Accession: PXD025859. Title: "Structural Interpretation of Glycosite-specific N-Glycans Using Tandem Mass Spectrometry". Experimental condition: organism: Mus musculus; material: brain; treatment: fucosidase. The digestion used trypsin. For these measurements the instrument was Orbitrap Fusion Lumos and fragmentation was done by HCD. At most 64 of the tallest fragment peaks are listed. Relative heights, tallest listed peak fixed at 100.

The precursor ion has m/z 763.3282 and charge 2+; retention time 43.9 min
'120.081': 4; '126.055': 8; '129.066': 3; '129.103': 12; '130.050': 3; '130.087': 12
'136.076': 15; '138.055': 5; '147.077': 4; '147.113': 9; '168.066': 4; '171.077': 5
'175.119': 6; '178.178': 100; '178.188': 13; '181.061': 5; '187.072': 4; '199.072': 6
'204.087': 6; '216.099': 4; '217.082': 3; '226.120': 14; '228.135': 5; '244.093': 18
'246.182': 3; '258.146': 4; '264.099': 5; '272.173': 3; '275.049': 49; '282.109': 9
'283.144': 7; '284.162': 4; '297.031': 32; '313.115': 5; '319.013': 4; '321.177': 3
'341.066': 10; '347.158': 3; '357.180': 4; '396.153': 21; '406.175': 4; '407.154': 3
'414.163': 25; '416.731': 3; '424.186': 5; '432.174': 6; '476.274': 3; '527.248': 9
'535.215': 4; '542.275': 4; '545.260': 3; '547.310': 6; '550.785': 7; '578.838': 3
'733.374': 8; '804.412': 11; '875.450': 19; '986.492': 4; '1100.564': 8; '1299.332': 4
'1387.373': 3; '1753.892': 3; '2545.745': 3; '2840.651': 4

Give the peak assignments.
147.113 y1; 246.182 y2; 476.274 y4; 547.310 y5; 733.374 y7; 804.412 y8; 875.450 y9; 1100.564 y11; 550.785 y11++; 129.103 y1-H2O; 130.087 y1-NH3; 542.275 y11-NH3++; 199.072 b2-H3PO4

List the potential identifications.
1) ES(+79.97)EPQAAADATEVK, probability 99%